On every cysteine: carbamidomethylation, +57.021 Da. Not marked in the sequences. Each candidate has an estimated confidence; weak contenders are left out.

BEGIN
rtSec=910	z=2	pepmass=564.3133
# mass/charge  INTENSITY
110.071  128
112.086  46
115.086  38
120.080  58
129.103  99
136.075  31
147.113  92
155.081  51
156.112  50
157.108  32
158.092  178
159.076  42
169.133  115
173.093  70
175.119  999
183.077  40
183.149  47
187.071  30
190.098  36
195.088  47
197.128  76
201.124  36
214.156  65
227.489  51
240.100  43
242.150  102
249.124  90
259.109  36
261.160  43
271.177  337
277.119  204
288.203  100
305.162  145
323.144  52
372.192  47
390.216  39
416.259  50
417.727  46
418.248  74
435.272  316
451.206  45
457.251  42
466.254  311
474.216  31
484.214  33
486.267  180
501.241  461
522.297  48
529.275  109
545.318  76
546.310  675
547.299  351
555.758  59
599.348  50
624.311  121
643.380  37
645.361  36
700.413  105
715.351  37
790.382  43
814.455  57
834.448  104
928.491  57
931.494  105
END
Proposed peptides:
1. PVPPLPEHGGK | 0.99
Mods: none | Calculated monoisotopic mass: 1126.6135 Da | Explained intensity: 17% | Cleavages seen: 4 of 10 | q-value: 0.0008 | Neutral mass: 1126.612 Da | Peptide ends: one end was not made by the enzyme | Residues the ladder does not order: P1-V2, P4-L5, P6-G10
Labelled peaks: H immonium = 110.071, y1-H2O = 129.103, y1 = 147.113, a2 = 169.133, b2 = 197.128, y8 2+ = 417.727, y9-H2O 2+ = 457.251, y9 2+ = 466.254, y6 = 624.311, y8 = 834.448, y9 = 931.494

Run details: Sample origin: Bos taurus. Recorded for this sample: strain: Holstein; material: rumen epithelium. Enzyme: trypsin. The measurements used Q Exactive HF as the mass spectrometer and HCD for fragmentation.